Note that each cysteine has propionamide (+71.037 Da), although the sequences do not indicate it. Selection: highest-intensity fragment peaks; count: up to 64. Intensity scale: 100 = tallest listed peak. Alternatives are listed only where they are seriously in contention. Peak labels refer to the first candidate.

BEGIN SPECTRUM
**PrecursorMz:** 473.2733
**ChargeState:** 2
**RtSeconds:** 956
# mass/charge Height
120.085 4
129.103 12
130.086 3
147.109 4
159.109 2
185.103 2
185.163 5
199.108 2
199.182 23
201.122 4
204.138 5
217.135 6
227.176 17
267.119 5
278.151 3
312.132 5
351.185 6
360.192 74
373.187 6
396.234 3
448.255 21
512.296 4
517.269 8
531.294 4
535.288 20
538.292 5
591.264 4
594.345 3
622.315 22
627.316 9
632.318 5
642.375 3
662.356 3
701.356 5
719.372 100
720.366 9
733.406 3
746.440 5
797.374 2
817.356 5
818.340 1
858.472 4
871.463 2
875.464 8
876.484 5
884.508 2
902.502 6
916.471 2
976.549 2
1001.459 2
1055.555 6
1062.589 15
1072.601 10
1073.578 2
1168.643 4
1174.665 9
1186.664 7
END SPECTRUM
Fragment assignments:
129.103 → y1-H2O
130.086 → y1-NH3
199.182 → a2
204.138 → y2
227.176 → b2
351.185 → y7-H2O 2+
360.192 → y7 2+
448.255 → y4
517.269 → y5-H2O
535.288 → y5
622.315 → y6
701.356 → y7-H2O
719.372 → y7
Peptide candidates:
1) LLPSSPFGK (confidence 0.99)
Precursor error: -1.1 ppm; Cleavages seen: 5 of 8; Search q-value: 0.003; Protein match: Glutathione S-transferase omega (LOC127349731, A0A8C4HHN9); Position in protein: 100-108; Residues whose order the peaks leave open: P6-F7, G8-K9

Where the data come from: Source organism: Dicentrarchus labrax. Myofibrillar (Tris/DTT/SDS) or sarcoplasmic (Tris) muscle extracts, acrylamide alkylation, short-GeLC in-gel trypsin digestion, C18 cleanup; nanoLC ChromXP C18 45 min gradient, TripleTOF 5600, IDA library of pooled mixture then SWATH per pool. The sample: run type: pooled QC. The enzyme used for digestion was trypsin. The spectra were recorded on TripleTOF 5600.